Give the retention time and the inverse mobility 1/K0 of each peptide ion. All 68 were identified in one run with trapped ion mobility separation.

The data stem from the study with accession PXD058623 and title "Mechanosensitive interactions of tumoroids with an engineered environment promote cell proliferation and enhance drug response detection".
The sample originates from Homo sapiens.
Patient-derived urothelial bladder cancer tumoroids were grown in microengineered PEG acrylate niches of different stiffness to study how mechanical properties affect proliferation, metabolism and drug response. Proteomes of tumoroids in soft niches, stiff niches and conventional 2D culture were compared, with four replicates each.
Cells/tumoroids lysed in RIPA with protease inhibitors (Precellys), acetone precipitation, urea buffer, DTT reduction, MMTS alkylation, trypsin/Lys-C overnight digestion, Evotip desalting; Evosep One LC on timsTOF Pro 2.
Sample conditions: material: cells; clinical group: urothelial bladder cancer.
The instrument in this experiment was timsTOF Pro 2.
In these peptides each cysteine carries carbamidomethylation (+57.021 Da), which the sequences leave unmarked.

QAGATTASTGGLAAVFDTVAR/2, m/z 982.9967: 37.6 min, 1/K0 1.128
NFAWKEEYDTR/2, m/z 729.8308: 19.7 min, 1/K0 0.984
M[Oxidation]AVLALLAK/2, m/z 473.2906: 32.0 min, 1/K0 0.796
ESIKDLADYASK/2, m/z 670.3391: 23.3 min, 1/K0 0.931
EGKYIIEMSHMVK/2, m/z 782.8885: 35.7 min, 1/K0 1.013
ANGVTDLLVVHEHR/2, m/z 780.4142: 22.8 min, 1/K0 1.036
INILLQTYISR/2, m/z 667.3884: 36.1 min, 1/K0 0.948
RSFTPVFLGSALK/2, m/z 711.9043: 31.8 min, 1/K0 0.979
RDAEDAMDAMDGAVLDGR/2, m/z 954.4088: 28.7 min, 1/K0 1.078
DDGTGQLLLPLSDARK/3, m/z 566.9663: 31.3 min, 1/K0 0.803
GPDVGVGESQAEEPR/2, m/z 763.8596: 13.2 min, 1/K0 0.969
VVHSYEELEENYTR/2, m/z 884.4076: 20.1 min, 1/K0 1.057
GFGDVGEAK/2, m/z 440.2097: 12.9 min, 1/K0 0.762
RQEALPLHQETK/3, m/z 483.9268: 9.1 min, 1/K0 0.765
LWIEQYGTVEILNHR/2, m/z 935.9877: 35.0 min, 1/K0 1.167
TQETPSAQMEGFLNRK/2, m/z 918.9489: 25.6 min, 1/K0 1.077
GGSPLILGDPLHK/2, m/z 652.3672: 28.1 min, 1/K0 0.953
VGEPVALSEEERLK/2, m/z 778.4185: 20.0 min, 1/K0 1.066
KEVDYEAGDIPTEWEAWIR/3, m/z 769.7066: 38.7 min, 1/K0 0.894
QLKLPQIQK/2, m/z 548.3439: 20.4 min, 1/K0 0.856
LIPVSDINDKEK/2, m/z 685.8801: 16.8 min, 1/K0 0.995
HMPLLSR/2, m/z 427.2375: 15.3 min, 1/K0 0.761
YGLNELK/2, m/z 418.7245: 19.0 min, 1/K0 0.772
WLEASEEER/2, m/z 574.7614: 16.2 min, 1/K0 0.880
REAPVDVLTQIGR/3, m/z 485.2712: 28.7 min, 1/K0 0.785
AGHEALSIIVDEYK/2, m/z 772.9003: 29.5 min, 1/K0 1.013
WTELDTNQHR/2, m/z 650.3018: 12.3 min, 1/K0 0.906
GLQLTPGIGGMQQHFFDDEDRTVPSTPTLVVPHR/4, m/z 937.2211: 34.5 min, 1/K0 1.085
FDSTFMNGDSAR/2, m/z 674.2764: 21.6 min, 1/K0 0.922
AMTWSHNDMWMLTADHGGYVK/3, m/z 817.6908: 32.1 min, 1/K0 1.012
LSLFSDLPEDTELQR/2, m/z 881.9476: 37.1 min, 1/K0 1.069
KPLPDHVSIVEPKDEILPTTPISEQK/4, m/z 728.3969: 27.9 min, 1/K0 0.969
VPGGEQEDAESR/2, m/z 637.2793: 6.6 min, 1/K0 0.871
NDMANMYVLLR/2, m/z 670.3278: 35.7 min, 1/K0 0.960
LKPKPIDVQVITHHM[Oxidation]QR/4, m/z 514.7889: 14.8 min, 1/K0 0.776
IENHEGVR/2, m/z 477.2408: 4.6 min, 1/K0 0.773
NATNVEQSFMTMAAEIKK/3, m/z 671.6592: 35.9 min, 1/K0 0.893
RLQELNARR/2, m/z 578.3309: 11.4 min, 1/K0 0.875
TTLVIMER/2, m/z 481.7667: 24.1 min, 1/K0 0.823
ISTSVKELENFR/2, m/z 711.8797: 23.8 min, 1/K0 1.015
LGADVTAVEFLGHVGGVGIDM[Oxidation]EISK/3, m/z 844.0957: 38.9 min, 1/K0 1.085
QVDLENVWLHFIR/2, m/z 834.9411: 42.0 min, 1/K0 1.087
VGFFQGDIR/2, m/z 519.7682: 28.8 min, 1/K0 0.808
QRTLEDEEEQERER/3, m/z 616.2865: 7.9 min, 1/K0 0.835
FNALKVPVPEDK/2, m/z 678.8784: 24.0 min, 1/K0 0.949
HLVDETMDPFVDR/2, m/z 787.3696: 28.7 min, 1/K0 1.018
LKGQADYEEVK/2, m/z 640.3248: 9.1 min, 1/K0 0.913
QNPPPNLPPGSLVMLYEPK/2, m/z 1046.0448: 37.0 min, 1/K0 1.176
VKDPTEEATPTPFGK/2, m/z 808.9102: 16.9 min, 1/K0 1.003
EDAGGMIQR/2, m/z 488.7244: 10.7 min, 1/K0 0.772
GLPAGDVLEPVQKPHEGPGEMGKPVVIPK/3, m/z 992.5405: 26.3 min, 1/K0 1.111
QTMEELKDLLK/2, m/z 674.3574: 31.1 min, 1/K0 0.979
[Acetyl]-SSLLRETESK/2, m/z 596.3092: 26.7 min, 1/K0 0.885
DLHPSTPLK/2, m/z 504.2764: 12.6 min, 1/K0 0.801
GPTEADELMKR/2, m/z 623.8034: 14.2 min, 1/K0 0.888
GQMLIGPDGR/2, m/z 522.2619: 18.9 min, 1/K0 0.820
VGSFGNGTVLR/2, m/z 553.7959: 20.6 min, 1/K0 0.835
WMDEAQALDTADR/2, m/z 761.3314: 26.0 min, 1/K0 0.976
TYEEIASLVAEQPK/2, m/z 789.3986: 32.3 min, 1/K0 1.099
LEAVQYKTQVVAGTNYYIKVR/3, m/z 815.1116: 26.4 min, 1/K0 1.059
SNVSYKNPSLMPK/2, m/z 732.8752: 15.5 min, 1/K0 0.959
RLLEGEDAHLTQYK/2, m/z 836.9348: 16.0 min, 1/K0 1.052
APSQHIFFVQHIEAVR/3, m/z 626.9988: 26.6 min, 1/K0 0.859
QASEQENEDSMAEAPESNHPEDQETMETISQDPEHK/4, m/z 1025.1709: 18.2 min, 1/K0 1.027
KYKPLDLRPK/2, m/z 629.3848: 11.1 min, 1/K0 0.927
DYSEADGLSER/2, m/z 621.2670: 14.4 min, 1/K0 0.871
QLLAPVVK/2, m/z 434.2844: 21.1 min, 1/K0 0.854
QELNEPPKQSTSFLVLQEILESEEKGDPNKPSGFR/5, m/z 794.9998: 37.0 min, 1/K0 0.997